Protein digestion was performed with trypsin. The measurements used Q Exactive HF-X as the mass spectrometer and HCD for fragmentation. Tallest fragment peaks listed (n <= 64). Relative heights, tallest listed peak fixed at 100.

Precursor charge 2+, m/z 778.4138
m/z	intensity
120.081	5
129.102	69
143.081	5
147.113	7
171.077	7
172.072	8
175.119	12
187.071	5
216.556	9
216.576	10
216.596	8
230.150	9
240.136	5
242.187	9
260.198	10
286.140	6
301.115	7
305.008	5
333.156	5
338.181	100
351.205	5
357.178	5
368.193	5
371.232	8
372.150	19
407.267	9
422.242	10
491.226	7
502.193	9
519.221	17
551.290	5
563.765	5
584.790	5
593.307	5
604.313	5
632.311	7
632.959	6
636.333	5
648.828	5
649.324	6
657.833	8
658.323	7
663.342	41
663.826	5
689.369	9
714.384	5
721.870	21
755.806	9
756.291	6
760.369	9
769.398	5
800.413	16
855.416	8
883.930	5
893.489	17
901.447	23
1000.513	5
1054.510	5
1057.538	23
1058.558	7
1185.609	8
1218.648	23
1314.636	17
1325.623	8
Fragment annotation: 338.18 is y(2); 663.34 is y(5); 901.45 is y(7); 1057.54 is y(9); 1218.65 is b(11); 721.87 is y(12) 2+; 1314.64 is y(11); 893.49 is b(8); 800.41 is y(6); 175.12 is y(1); 242.19 is b(2); 657.83 is y(11) 2+; 371.23 is b(3); 1185.61 is y(10); 649.32 is y(11)-NH3 2+; 1000.51 is y(8); 769.40 is precursor-H2O 2+; 648.83 is y(11)-H2O 2+; 584.79 is y(10)-NH3 2+; 593.31 is y(10) 2+
Rank 1: IKEQGVTHPIDYR, 0.99
Modified residues: none; Molecular formula: C69H110N20O21; Calculated mass: 1554.8154 Da; Share of listed intensity explained: 48%; Backbone bonds with an ion: 10 of 12; Precursor neutral mass: 1554.813 Da; Residues whose order the peaks leave open: P9-D11